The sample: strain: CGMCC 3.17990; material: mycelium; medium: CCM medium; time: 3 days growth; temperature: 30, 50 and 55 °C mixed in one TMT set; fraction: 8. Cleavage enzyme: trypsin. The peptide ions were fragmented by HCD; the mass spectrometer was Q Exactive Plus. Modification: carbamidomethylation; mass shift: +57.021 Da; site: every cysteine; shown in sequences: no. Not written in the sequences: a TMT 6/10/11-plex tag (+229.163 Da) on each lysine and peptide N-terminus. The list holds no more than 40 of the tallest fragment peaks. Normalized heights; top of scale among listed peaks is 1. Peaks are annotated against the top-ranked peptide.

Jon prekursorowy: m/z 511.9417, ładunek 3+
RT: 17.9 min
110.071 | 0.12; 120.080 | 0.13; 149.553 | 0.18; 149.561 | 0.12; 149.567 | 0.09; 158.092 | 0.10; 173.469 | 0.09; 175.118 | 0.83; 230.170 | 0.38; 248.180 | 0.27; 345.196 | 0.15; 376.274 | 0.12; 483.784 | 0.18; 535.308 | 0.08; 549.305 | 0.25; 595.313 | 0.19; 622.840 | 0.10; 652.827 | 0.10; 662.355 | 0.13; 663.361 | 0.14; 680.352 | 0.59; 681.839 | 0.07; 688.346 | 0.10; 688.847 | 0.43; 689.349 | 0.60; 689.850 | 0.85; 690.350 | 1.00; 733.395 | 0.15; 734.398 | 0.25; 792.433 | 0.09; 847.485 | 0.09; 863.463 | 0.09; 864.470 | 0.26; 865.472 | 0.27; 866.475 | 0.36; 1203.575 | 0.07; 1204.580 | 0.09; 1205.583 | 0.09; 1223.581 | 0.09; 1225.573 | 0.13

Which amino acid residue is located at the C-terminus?
Arginine, written R.

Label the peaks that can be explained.
120.080 Imm-F; 158.092 y(1)-NH3; 175.118 y(1); 230.170 cleaved tag; 345.196 b(1); 483.784 b(4)++; 549.305 b(5)++; 595.313 y(7)++; 622.840 b(6)++; 680.352 b(7)++

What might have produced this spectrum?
{"DKYTMFDR": 0.98}